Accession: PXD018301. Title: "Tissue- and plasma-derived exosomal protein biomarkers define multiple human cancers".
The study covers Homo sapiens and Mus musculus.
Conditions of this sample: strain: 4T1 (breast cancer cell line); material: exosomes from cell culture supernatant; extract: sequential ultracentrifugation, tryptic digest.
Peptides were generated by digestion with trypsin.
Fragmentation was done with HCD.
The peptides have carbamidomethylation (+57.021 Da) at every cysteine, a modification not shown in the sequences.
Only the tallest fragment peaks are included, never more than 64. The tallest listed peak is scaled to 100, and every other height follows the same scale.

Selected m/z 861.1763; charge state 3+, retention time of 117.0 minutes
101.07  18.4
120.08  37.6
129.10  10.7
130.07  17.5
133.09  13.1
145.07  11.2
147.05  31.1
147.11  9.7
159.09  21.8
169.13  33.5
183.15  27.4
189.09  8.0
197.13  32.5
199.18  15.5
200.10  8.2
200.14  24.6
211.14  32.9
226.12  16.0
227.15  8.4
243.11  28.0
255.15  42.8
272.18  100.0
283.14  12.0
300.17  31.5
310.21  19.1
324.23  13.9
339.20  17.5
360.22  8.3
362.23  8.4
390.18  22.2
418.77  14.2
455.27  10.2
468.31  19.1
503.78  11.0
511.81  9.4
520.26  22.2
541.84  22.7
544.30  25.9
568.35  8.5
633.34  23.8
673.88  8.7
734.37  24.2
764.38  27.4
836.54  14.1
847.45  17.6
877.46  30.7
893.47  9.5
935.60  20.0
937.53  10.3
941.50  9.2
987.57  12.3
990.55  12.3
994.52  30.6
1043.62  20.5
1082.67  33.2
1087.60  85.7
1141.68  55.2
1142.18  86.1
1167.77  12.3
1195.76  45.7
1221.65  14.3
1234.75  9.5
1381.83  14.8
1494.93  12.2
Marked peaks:
147.11 y1 +K
360.22 y3 +NV
520.26 y4 +C
633.34 y5 +L
764.38 y6 +M
877.46 y7 +L
990.55 y8 +L
1087.60 y9 +P
544.30 y9^2
1043.62 y18^2
1141.68 y20^2 +PV
300.17 b2 +WL
511.81 b9^2
568.35 b10^2 +I
1381.83 b12 +VF
1494.93 b13 +I
129.10 y1-18
272.18 a2
310.21 internal LPV
324.23 internal IPL
455.27 internal PLLM
120.08 imm. F
159.09 imm. W
1142.18 y20^2+i
Top candidate: WLPVLVASRIVFIPLLMLCNVK
Est. probability: 99%
Modified residues: only the fixed ones
Calculated monoisotopic mass: 2580.5052 Da
Mass error: +0.7 ppm
Bond coverage: 13 of 21
Protein's organism: Mus musculus
Measured neutral mass: 2580.507 Da